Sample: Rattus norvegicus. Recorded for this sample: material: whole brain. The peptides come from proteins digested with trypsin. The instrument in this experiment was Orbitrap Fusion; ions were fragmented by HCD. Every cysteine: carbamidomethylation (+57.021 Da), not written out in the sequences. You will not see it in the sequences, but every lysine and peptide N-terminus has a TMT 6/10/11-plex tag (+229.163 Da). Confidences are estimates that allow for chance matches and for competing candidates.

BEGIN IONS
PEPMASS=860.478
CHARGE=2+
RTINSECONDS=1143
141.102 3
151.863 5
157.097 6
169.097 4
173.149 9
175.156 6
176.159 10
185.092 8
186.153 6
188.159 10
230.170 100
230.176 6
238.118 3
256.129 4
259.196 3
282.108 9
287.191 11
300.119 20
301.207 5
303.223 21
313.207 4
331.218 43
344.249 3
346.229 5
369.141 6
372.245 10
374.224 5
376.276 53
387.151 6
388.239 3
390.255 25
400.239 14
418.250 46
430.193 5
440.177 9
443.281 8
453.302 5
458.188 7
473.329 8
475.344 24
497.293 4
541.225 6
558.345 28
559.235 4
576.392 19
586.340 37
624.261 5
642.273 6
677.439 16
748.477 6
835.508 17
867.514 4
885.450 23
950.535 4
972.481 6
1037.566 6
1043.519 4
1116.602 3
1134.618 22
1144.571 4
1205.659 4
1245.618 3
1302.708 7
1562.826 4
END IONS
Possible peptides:
* TSPAPSDSATTVK [very strong, 99%]
Molecular formula: C68[13C]8H128N16[15N]2O26
Theoretical neutral mass: 1718.9456 Da
Matched intensity: 78%
Source protein: Sperm antigen with calponin homology and coiled-coil domains 1 (Specc1, A0A0G2K5D7)
Location: 800-812
Taxon: Rattus norvegicus
Precursor neutral mass: 1718.941 Da
Explained peaks:
141.10: internal-PA-CO
157.10: internal-SP-CO
169.10: internal-PA
185.09: internal-SP
230.17: cleaved tag
238.12: internal-SPA-H2O
256.13: internal-SPA
282.11: internal-PSD-H2O
300.12: internal-PSD
303.22: a1
331.22: b1
376.28: y1
387.15: internal-PSDS
390.26: a2
400.24: b2-H2O
418.25: b2
458.19: internal-PSDSA
475.34: y2
497.29: b3-H2O
558.35: a4
559.24: internal-PSDSAT
576.39: y3
586.34: b4
677.44: y4
748.48: y5
835.51: y6
885.45: b7
950.54: y7
972.48: b8
1037.57: y8
1043.52: b9
1116.60: y9-H2O
1134.62: y9
1144.57: b10
1205.66: y10
1245.62: b11
1302.71: y11